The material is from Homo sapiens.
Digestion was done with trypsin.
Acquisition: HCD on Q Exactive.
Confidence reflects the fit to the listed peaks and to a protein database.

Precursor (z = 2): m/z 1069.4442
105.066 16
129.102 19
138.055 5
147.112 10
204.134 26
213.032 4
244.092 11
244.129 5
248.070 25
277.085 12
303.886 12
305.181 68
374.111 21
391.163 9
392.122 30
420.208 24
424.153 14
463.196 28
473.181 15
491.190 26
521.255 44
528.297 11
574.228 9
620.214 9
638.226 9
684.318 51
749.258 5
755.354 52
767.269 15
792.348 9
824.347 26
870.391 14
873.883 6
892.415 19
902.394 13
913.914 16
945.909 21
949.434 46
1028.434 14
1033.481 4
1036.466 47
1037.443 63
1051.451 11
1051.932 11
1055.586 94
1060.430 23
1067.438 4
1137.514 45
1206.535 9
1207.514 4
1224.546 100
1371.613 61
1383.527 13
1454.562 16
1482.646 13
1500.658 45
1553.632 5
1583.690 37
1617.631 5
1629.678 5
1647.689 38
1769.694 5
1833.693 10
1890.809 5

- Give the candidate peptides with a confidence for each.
  SC(cam)SGVM(ox)EFSTSGHAYTDTGK [0.99]

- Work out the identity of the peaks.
  147.112 = y1, 204.134 = y2, 305.181 = y3, 420.208 = y4, 521.255 = y5, 684.318 = y6, 755.354 = y7, 892.415 = y8, 949.434 = y9, 1036.466 = y10, 1137.514 = y11, 1224.546 = y12, 1371.613 = y13, 1500.658 = y14, 1647.689 = y15, 824.347 = y15^2, 873.883 = y16^2, 902.394 = y17^2, 1890.809 = y18, 945.909 = y18^2, 248.070 = b2, 392.122 = b4, 491.190 = b5, 638.226 = b6, 767.269 = b7, 1383.527 = b13, 1454.562 = b14, 1617.631 = b15, 1833.693 = b17, 129.102 = y1-18, 1206.535 = y12-18, 1207.514 = y12-17, 1482.646 = y14-18, 1583.690 = y15-64, 1629.678 = y15-18, 792.348 = y15-64^2, 870.391 = y17-64^2, 913.914 = y18-64^2, 374.111 = b4-18, 473.181 = b5-18, 574.228 = b6-64, 620.214 = b6-18, 749.258 = b7-18, 1553.632 = b15-64, 1769.694 = b17-64, 463.196 = a5, 1037.443 = p-64^2, 1060.430 = p-18^2, 244.129 = SGV internal, 277.085 = M(ox)E internal, 391.163 = SGVM(ox) internal, 424.153 = M(ox)EF internal